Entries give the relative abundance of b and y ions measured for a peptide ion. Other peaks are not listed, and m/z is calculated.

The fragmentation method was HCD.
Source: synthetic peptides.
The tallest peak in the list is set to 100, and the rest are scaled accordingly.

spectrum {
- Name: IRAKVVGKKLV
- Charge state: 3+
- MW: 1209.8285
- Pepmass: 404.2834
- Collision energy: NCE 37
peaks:
(118.086,18) "y1"
(231.170,6) "y2"
(235.166,5) "b4²⁺"
(270.192,22) "b2"
(272.694,3) "y5²⁺"
(284.700,35) "b5²⁺"
(322.229,4) "y6²⁺"
(334.234,3) "b6²⁺"
(341.230,9) "b3"
(359.265,25) "y3"
(362.745,1) "b7²⁺"
(371.763,1) "y7²⁺"
(426.793,11) "b8²⁺"
(435.810,1) "y8²⁺"
(469.325,100) "b4"
(471.329,2) "y9²⁺"
(487.360,4) "y4"
(490.840,8) "b9²⁺"
(544.382,15) "y5"
(547.382,4) "b10²⁺"
(568.393,23) "b5"
(643.450,5) "y6"
(667.461,6) "b6"
(724.483,8) "b7"
(742.519,4) "y7"
(852.578,13) "b8"
(870.614,1) "y8"
(980.673,1) "b9"
}

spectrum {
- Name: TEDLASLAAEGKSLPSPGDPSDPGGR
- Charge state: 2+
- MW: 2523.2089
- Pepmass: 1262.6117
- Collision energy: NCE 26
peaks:
(386.215,100) "y4"
(501.242,2) "y5"
(530.246,2) "b5"
(685.326,67) "y7"
(730.362,3) "b7"
(801.399,1) "b8"
(872.436,2) "b9"
(954.428,7) "y10"
(1001.479,2) "b10"
(1033.511,2) "y22²⁺"
(1041.460,2) "y11"
(1090.053,3) "y23²⁺"
(1118.534,1) "b23²⁺"
(1138.512,19) "y12"
(1147.567,2) "y24²⁺"
(1186.595,2) "b12"
(1251.596,4) "y13"
(1273.627,3) "b13"
(1338.628,8) "y14"
(1386.711,13) "b14"
(1466.723,2) "y15"
(1523.745,4) "y16"
(1570.796,3) "b16"
(1652.787,3) "y17"
(1724.870,2) "b18"
(1794.862,3) "y19"
(1839.897,16) "b19"
}

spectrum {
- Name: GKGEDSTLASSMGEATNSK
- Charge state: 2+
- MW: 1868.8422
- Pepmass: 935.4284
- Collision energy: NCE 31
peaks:
(147.113,10) "y1"
(186.124,44) "b2"
(234.145,32) "y2"
(348.188,43) "y3"
(372.188,18) "b4"
(430.211,7) "b9²⁺"
(449.235,50) "y4"
(487.215,42) "b5"
(520.273,42) "y5"
(574.247,12) "b6"
(649.315,16) "y6"
(675.294,17) "b7"
(706.337,52) "y7"
(788.378,28) "b8"
(837.377,36) "y8"
(859.416,26) "b9"
(924.409,35) "y9"
(946.448,18) "b10"
(1011.441,87) "y10"
(1082.478,100) "y11"
(1164.520,11) "b12"
(1195.562,47) "y12"
(1296.610,20) "y13"
(1350.584,9) "b14"
(1383.642,24) "y14"
(1421.621,15) "b15"
(1498.669,20) "y15"
(1627.712,8) "y16"
(1684.733,26) "y17"
}

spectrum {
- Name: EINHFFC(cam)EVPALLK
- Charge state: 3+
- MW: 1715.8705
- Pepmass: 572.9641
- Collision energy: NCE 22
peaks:
(147.113,2) "y1"
(243.134,2) "b2"
(260.197,2) "y2"
(271.189,20) "y5²⁺"
(320.723,4) "y6²⁺"
(373.281,2) "y3"
(394.690,2) "b6²⁺"
(444.318,1) "y4"
(465.260,8) "y8²⁺"
(474.705,4) "b7²⁺"
(494.236,2) "b4"
(538.794,2) "y9²⁺"
(539.227,15) "b8²⁺"
(541.371,100) "y5"
(588.761,5) "b9²⁺"
(640.439,16) "y6"
(641.304,2) "b5"
(672.806,1) "b11²⁺"
(680.858,1) "y11²⁺"
(729.348,2) "b12²⁺"
(737.879,12) "y12²⁺"
(769.482,18) "y7"
(788.373,7) "b6"
(794.421,1) "y13²⁺"
(929.512,7) "y8"
(948.403,2) "b7"
(1076.581,1) "y9"
(1077.446,13) "b8"
(1176.514,3) "b9"
}